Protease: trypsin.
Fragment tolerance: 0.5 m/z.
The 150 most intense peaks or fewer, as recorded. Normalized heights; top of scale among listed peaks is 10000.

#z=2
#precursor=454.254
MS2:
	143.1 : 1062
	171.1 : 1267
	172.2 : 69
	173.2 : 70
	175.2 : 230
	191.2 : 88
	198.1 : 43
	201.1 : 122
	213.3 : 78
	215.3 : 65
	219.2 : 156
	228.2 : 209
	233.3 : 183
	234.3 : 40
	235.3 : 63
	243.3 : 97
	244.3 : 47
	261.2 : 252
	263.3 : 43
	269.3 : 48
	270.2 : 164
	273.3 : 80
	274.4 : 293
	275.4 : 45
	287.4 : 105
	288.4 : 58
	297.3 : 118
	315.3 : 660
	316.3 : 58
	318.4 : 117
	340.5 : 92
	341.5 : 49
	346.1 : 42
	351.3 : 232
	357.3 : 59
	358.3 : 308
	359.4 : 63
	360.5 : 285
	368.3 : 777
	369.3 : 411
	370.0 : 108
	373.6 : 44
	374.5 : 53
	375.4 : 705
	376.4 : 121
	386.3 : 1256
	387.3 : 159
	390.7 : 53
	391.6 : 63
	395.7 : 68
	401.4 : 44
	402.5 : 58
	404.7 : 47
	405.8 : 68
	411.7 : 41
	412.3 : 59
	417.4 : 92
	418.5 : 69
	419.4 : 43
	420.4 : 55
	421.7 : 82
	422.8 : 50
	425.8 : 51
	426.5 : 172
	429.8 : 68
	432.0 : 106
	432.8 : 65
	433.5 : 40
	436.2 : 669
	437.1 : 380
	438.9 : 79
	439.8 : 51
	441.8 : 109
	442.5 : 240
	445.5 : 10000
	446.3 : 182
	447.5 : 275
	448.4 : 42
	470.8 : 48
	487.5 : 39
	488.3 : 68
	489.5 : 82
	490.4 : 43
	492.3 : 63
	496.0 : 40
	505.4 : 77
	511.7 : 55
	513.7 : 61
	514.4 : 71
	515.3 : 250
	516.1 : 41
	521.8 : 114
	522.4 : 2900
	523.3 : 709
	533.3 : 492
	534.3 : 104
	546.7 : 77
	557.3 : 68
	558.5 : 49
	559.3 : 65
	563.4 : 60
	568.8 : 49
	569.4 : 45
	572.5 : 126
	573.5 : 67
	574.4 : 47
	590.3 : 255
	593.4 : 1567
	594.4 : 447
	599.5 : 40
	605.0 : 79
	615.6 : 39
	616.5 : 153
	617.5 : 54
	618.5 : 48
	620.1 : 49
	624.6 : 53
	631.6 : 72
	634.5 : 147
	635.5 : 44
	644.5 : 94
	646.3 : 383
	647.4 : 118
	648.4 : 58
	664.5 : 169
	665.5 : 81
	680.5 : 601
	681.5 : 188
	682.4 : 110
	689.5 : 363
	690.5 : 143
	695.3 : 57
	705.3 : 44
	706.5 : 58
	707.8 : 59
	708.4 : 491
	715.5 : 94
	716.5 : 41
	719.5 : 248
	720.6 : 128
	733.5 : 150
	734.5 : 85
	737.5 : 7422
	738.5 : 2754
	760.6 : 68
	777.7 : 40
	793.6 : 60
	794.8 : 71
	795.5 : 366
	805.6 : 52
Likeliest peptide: GIGSAFTVR
Confidence in the match: 0.99
Also possible: -
Theoretical neutral mass: 906.4923 Da
Backbone bonds with an ion: 7 of 8
Precursor neutral mass: 906.493 Da
Residues the ladder does not order: G1-I2
Fragment matches: {"445.5": "parent-18^2", "737.5": "y7", "522.4": "y4", "738.5": "y7+i", "593.4": "y5", "171.1": "b2", "386.3": "b5", "143.1": "a2", "368.3": "b5-18", "523.3": "y4+i", "375.4": "y3", "315.3": "b4", "680.5": "y6", "533.3": "b6", "594.4": "y5+i", "274.4": "y2", "515.3": "b6-18", "719.5": "y7-18", "175.2": "y1", "228.2": "b3", "681.5": "y6+i", "387.3": "b5+i", "720.6": "y7-18+i", "376.4": "y3+i", "534.3": "b6+i"}